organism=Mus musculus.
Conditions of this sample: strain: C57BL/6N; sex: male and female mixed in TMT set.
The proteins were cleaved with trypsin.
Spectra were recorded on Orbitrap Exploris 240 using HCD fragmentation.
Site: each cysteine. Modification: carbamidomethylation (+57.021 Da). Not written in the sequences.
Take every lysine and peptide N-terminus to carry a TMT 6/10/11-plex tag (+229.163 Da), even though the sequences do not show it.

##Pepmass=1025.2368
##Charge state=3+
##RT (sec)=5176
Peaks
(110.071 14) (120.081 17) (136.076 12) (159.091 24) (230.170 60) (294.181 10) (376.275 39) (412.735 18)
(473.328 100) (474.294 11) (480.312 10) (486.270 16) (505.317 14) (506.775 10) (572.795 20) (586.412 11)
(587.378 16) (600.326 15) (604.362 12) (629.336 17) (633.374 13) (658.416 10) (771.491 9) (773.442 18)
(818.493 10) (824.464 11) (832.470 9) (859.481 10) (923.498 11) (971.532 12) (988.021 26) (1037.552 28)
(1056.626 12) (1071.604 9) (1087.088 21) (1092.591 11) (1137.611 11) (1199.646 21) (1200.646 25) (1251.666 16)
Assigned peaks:
376.275,y1
604.362,y4
818.493,y6
572.795,b8++
629.336,b9++
110.071,immonium H
120.081,immonium F
136.076,immonium Y
230.170,whole tag
Rank 1: ESHPTTVYLLFSDLNPLVTLGGNK (60%)
Precursor neutral mass: 3072.689 Da